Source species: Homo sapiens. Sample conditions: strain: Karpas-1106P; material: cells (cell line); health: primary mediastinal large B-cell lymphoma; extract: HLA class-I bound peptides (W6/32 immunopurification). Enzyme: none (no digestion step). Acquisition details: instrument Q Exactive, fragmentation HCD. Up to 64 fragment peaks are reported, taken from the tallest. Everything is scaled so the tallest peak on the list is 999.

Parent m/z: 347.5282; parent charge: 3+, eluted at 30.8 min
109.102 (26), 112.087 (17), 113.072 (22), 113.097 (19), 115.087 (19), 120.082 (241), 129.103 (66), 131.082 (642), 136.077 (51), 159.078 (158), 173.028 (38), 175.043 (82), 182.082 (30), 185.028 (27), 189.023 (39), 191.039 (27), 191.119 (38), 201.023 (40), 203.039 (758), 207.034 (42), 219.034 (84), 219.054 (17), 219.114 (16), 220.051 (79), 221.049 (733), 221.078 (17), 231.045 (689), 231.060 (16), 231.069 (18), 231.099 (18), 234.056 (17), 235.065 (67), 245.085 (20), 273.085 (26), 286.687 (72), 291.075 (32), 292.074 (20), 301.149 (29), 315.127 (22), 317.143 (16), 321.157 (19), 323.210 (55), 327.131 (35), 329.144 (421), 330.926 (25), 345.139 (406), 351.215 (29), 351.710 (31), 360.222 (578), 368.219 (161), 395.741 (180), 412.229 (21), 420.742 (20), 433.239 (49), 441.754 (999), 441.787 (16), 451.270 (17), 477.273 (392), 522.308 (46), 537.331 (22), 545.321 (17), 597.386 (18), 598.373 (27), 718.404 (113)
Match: SAFGRALRY 99%
Mods: none
Formula: C47H73N15O12
Precursor error: +6.2 ppm
Share of listed intensity explained: 36%
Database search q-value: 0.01
Source protein: Choline transporter-like protein 2 (SLC44A2, Q8IWA5)
Position in protein: 492-500
Species: Homo sapiens
Explained peaks: y7(2+) 441.754; a2 131.082; y8(2+) 477.273; F immonium 120.082; y6(2+) 368.219; b2 159.078; y6-NH3 718.404; Y immonium 136.077; y7-NH3(2+) 433.239; y4 522.308; y1 182.082; y2-NH3 321.157; y3 451.270; R-NH3 immonium 112.087